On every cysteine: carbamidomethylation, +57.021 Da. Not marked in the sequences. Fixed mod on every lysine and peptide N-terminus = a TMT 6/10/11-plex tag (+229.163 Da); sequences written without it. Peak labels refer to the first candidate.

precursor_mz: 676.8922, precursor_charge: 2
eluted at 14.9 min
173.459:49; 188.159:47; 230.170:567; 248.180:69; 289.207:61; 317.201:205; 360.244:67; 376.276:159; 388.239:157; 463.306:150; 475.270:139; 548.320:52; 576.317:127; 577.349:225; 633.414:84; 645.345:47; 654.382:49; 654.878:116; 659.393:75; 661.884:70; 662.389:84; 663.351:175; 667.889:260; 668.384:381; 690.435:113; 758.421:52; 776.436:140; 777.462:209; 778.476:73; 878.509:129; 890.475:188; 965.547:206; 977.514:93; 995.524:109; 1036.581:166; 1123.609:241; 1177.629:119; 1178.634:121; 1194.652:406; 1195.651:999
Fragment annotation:
376.276 y1 +K
463.306 y2 +S
577.349 y3 +N
690.435 y4 +L
777.462 y5 +S
878.509 y6 +T
965.547 y7 +S
1036.581 y8 +A
317.201 b1 +S
388.239 b2 +A
475.270 b3 +S
576.317 b4 +T
663.351 b5 +S
776.436 b6 +L
890.475 b7 +N
977.514 b8 +S
645.345 b5-H2O
758.421 b6-H2O
289.207 a1
360.244 a2
548.320 a4
667.889 prec-H2O^2+
668.384 prec-NH3^2+
230.170 cleaved tag
Suggested sequence: SASTSLNSK
Confidence: very high, 99%
Explained intensity: 60%
Precursor neutral mass: 1351.770 Da

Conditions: The analysed material came from Arabidopsis thaliana. Protease used: trypsin. Acquisition: HCD on Q Exactive.